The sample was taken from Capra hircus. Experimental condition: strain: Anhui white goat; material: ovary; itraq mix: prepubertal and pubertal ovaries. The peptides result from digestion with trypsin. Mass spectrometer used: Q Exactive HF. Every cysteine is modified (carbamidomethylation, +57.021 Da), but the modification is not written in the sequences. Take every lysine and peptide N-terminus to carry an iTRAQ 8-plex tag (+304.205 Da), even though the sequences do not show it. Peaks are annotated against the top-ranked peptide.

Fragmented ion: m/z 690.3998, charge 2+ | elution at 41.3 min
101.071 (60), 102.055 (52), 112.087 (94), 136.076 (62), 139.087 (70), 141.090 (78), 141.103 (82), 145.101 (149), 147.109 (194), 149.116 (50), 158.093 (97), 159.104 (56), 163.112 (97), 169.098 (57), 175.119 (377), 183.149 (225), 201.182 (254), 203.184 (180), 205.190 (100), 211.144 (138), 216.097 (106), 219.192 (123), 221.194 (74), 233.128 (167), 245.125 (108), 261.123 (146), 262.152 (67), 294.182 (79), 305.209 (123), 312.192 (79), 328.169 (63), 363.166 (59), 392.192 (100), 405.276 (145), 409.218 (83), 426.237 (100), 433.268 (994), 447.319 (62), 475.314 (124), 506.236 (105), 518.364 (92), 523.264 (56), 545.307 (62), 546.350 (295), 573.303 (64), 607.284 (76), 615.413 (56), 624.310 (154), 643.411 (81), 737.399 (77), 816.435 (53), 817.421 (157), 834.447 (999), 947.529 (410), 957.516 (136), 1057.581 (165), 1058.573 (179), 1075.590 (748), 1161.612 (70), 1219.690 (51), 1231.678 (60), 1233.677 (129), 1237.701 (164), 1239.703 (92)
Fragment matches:
mz,ion
834.447,y7+
433.268,b1+
947.529,y8+
175.119,y1+
546.350,b2+
183.149,internal LP-CO
817.421,y7-NH3+
624.310,y5+
405.276,a1+
211.144,internal LP
245.125,y2-NH3+
216.097,internal TN
506.236,y4-NH3+
426.237,internal PITN
392.192,y3-NH3+
158.093,y1-NH3+
112.087,imm. R-NH3
518.364,a2+
409.218,y3+
643.411,b3+
312.192,internal PIT
294.182,internal PIT-H2O
737.399,y6+
607.284,y5-NH3+
262.152,y2+
573.303,internal PITNF
101.071,imm. Q
363.166,internal TNF
615.413,a3+
523.264,y4+
816.435,y7-H2O+
Possible sequences:
#1 QLPITNFSR [99%]
Elemental formula: C55[13C]7H102N17[15N]O17
Theoretical neutral mass: 1378.7876 Da
Precursor mass error: -1.8 ppm
Share of listed intensity explained: 57%
Backbone bonds with an ion: 8 of 8
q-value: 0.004
Taxon: Capra hircus
Specificity: one end was not made by the enzyme
Residues the ladder does not order: none